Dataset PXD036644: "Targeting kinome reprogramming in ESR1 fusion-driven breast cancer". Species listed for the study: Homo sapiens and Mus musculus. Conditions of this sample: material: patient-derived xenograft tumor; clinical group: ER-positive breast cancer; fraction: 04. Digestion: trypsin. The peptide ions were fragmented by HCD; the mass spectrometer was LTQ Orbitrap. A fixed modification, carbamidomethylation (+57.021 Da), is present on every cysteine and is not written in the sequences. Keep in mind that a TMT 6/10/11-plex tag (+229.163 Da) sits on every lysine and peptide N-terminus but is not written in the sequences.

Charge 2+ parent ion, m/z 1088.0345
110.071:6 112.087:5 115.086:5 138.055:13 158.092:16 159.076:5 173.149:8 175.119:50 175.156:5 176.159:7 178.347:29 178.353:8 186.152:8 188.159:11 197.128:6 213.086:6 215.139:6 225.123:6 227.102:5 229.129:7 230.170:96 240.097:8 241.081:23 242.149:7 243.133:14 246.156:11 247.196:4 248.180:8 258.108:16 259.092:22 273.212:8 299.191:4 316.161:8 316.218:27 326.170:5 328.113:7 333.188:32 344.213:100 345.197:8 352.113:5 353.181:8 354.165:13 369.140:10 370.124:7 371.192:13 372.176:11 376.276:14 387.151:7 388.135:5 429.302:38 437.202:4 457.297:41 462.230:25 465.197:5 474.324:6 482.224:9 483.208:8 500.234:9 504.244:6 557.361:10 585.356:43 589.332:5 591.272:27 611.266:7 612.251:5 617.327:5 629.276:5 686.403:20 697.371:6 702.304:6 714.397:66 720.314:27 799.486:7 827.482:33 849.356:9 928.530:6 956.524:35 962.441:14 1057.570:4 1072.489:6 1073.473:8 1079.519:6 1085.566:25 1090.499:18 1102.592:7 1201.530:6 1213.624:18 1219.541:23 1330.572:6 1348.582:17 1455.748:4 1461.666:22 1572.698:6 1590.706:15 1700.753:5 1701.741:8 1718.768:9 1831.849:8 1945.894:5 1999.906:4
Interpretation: NIQELEEQLEEEESAR
How sure: confident
Runners-up: none
Modified residues: only the fixed ones | Intensity explained: 82% | Backbone bonds with an ion: 15 of 15 | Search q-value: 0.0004 | Specificity: one end was not made by the enzyme | Residues the ladder does not order: none
Peak identities:
  112.087 Imm-R-NH3
  158.092 y1-NH3
  159.076 int. SA
  175.119 y1
  215.139 int. EL-CO
  225.123 int. EL-H2O
  229.129 y2-NH3
  230.170 whole tag
  240.097 int. QE-H2O
  241.081 int. EE-H2O
  242.149 int. IQ
  243.133 int. EL
  246.156 y2
  258.108 int. QE
  259.092 int. EE
  316.161 y3-NH3
  316.218 a1
  333.188 y3
  344.213 b1
  353.181 int. IQE-H2O
  354.165 int. ELE-H2O
  369.140 int. EEQ-H2O
  370.124 int. EEE-H2O
  371.192 int. IQE
  372.176 int. ELE
  387.151 int. EEQ
  388.135 int. EEE
  429.302 a2
  457.297 b2
  462.230 y4
  500.234 int. QELE
  557.361 a3
  585.356 b3
  591.272 y5
  686.403 a4
  697.371 b4-NH3
  702.304 y6-H2O
  714.397 b4
  720.314 y6
  799.486 a5
  827.482 b5
  849.356 y7
  928.530 a6
  956.524 b6
  962.441 y8
  1057.570 a7
  1072.489 y9-H2O
  1073.473 y9-NH3
  1079.519 prec-NH3²⁺
  1085.566 b7
  1090.499 y9
  1201.530 y10-H2O
  1213.624 b8
  1219.541 y10
  1330.572 y11-H2O
  1348.582 y11
  1455.748 b10
  1461.666 y12
  1572.698 y13-H2O
  1590.706 y13
  1700.753 y14-H2O
  1701.741 y14-NH3
  1718.768 y14
  1831.849 y15